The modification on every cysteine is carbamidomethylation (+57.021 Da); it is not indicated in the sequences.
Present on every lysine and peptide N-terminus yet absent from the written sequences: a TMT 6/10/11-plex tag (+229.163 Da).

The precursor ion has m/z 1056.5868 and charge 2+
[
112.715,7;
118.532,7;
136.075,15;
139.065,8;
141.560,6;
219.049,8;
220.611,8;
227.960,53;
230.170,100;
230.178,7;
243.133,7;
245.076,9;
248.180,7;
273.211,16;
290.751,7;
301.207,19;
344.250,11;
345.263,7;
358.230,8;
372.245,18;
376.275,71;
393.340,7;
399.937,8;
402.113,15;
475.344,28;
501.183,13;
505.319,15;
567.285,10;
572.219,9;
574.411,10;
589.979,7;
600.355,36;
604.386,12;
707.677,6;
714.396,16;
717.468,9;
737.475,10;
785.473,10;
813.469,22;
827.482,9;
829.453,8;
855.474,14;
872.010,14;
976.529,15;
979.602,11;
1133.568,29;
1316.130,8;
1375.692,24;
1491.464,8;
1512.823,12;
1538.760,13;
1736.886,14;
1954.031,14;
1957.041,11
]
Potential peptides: {"AAIDGGVYQQYIVEK": "99%"}
PTMs: only the fixed ones | Elemental formula: C91[13C]8H156N20[15N]2O28 | Calculated mass: 2111.1669 Da | Mass error: -3.7 ppm | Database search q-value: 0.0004 | Source protein: E3 UFM1-protein ligase 1 homolog (Ufl1, Q9VI55) | Species: Drosophila melanogaster | Precursor neutral mass: 2111.159 Da | Residues whose order the peaks leave open: I3-D4, Q9-Y11
Peak annotations: y(1)+ = 376.275 | y(2)+ = 505.319 | y(3)+ = 604.386 | y(4)+ = 717.468 | y(11)+ = 1512.823 | b(1)+ = 301.207 | b(2)+ = 372.245 | b(4)+ = 600.355 | b(6)+ = 714.396 | b(7)+ = 813.469 | b(8)+ = 976.529 | a(1)+ = 273.211 | a(2)+ = 344.250 | a(7)+ = 785.473 | imm(Y) = 136.075 | tag ion = 230.170

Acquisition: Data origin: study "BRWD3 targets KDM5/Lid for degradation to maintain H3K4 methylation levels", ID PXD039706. The sample was prepared from Drosophila melanogaster. Sample details: material: embryos; time: 18-24 h after egg laying; extract: anti-HA immunoprecipitation; mixed conditions: BRWD3-HA IP and Oregon-R control IP, 3 replicates each. Digestion protease: trypsin. Instrument = Orbitrap Fusion; fragmentation = HCD.